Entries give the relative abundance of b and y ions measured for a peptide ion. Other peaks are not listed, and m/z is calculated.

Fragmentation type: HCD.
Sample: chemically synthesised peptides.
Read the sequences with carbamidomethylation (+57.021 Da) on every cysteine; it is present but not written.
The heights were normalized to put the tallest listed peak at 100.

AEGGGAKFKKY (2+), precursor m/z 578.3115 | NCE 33
955.536(100.0) [y9]; 478.272(94.4) [y9^2]; 201.087(67.5) [b2]; 310.176(54.0) [y2]; 487.775(46.5) [b10^2]; 542.793(38.2) [y10^2]
846.447(33.5) [b9]; 718.352(30.5) [b8]; 449.761(15.1) [y8^2]; 898.515(14.6) [y8]; 438.271(14.5) [y3]; 713.434(14.5) [y5]
182.081(14.2) [y1]; 585.340(12.5) [y4]; 841.493(10.4) [y7]; 443.188(9.1) [b6]; 258.108(8.5) [b3]; 571.283(7.5) [b7]
974.542(6.5) [b10]; 421.250(4.8) [y7^2]; 392.739(3.8) [y6^2]

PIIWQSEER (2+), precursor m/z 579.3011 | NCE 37
211.144(100.0) [b2]; 947.458(93.9) [y7]; 834.374(79.1) [y6]; 175.119(36.4) [y1]; 648.295(26.8) [y5]; 1060.542(20.7) [y8]
304.162(20.5) [y2]; 520.236(15.9) [y4]; 324.228(11.2) [b3]; 433.204(2.5) [y3]

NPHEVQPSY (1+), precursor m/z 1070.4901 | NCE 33
859.394(100.0) [y7]; 478.204(98.9) [b4]; 705.331(81.5) [b6]; 577.273(73.8) [b5]; 349.162(58.6) [b3]; 269.113(32.2) [y2]
956.447(12.2) [y8]

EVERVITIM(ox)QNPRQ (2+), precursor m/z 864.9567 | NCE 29
791.922(100.0) [b13^2]; 686.380(91.5) [y11^2]; 800.435(85.3) [y13^2]; 400.230(70.6) [y3]; 514.262(51.1) [b4]; 514.273(51.1) [y4]
1329.683(45.6) [b11]; 1003.499(39.6) [y8]; 1116.583(37.1) [y9]; 1215.640(34.4) [b10]; 1215.651(34.4) [y10]; 940.546(34.2) [b8]
726.414(28.3) [b6]; 789.367(27.8) [y6]; 642.332(25.9) [y5]; 147.076(17.5) [y1]; 902.451(16.3) [y7]; 827.462(13.1) [b7]
613.330(13.0) [b5]; 229.118(11.4) [b2]; 1087.582(8.8) [b9]

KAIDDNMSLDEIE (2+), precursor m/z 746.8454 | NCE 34
148.060(100.0) [y1]; 261.145(81.3) [y2]; 1232.546(63.7) [b11]; 1103.504(53.7) [b10]; 788.361(39.2) [b7]; 875.393(37.7) [b8]
988.477(29.6) [b9]; 313.223(20.3) [b3]; 657.320(18.5) [b6]; 543.277(17.8) [b5]; 428.250(16.8) [b4]; 438.200(12.3) [b8^2]
552.255(9.0) [b10^2]; 200.139(4.2) [b2]; 1345.630(2.1) [b12]; 394.684(1.5) [b7^2]; 616.777(1.5) [b11^2]; 494.742(1.3) [b9^2]
505.214(1.1) [y4]

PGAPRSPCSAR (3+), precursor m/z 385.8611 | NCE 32
529.762(100.0) [y10^2]; 465.732(19.7) [y8^2]; 501.251(15.5) [y9^2]; 175.119(7.8) [y1]; 155.081(7.2) [b2]; 590.271(5.3) [y5]
677.304(3.8) [y6]; 226.119(3.5) [b3]; 333.188(1.9) [y3]; 295.639(1.6) [y5^2]; 240.140(1.4) [b5^2]

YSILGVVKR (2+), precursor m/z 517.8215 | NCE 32
558.372(100.0) [y5]; 671.456(74.4) [y6]; 175.119(23.4) [y1]; 784.540(22.9) [y7]; 251.103(22.6) [b2]; 871.572(17.1) [y8]
392.774(12.9) [y7^2]; 436.290(12.8) [y8^2]; 402.282(9.2) [y3]; 336.232(9.0) [y6^2]; 501.351(8.6) [y4]; 364.187(7.5) [b3]
279.690(4.4) [y5^2]; 303.214(3.4) [y2]; 477.271(1.6) [b4]

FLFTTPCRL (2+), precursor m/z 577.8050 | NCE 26
894.450(100.0) [y7]; 261.160(48.0) [b2]; 747.382(47.4) [y6]; 545.286(41.2) [y4]; 646.334(28.0) [y5]; 408.228(10.5) [b3]
447.729(6.6) [y7^2]; 132.102(4.6) [y1]

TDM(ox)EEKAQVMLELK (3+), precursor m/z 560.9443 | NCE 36
260.197(100.0) [y2]; 147.113(89.6) [y1]; 633.364(65.4) [y5]; 217.082(65.1) [b2]; 502.324(47.7) [y4]; 732.432(42.3) [y6]
931.528(33.8) [y8]; 389.239(20.9) [y3]; 530.315(20.6) [y9^2]; 860.491(15.4) [y7]; 659.358(12.1) [y11^2]; 732.875(7.3) [y12^2]
790.389(5.0) [y13^2]; 622.202(4.5) [b5]; 949.393(4.5) [b8]